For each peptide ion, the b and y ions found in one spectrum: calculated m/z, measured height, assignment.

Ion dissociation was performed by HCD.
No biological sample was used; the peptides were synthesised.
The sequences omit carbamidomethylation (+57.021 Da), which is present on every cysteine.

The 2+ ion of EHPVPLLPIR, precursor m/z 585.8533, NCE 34
175.119 10 [y1]
267.109 40 [b2]
288.203 1 [y2]
354.742 7 [y6 2+]
364.162 4 [b3]
385.256 4 [y3]
463.230 2 [b4]
498.340 3 [y4]
521.332 1 [y9 2+]
611.424 1 [y5]
708.477 39 [y6]
807.545 5 [y7]
904.598 100 [y8]

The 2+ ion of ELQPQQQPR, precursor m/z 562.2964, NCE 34
175.119 9 [y1]
243.134 4 [b2]
272.172 13 [y2]
328.677 1 [y5 2+]
371.193 3 [b3]
377.204 15 [y6 2+]
400.230 6 [y3]
528.289 9 [y4]
656.347 6 [y5]
753.400 100 [y6]
881.459 8 [y7]

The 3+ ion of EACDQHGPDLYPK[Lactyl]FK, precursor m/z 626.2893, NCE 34
147.113 13 [y1]
201.087 6 [b2]
294.181 17 [y2]
296.179 16 [y4 2+]
377.710 2 [y5 2+]
494.297 13 [y3]
591.350 100 [y4]
637.332 9 [y10 2+]
701.362 1 [y11 2+]
754.413 17 [y5]
758.875 7 [y12 2+]
867.497 6 [y6]
982.524 4 [y7]
1079.577 8 [y8]
1136.599 12 [y9]
1273.658 3 [y10]